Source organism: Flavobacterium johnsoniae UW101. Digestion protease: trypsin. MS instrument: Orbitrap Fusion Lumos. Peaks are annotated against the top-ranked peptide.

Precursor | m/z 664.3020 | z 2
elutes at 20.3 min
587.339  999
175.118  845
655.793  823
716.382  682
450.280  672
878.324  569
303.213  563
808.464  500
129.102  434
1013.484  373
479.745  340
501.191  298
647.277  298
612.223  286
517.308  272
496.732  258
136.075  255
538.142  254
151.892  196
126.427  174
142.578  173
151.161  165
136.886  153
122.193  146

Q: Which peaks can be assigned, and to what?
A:
y1	175.118
y2	303.213
y3	450.280
y7++	479.745
internal-EENQ	501.191
y4	587.339
b5	612.223
prec-NH3++	655.793
y5	716.382
b7	878.324

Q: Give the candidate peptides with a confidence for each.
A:
1. [Gln->pyro-Glu]-QEENQEHFKR (prob. 99%)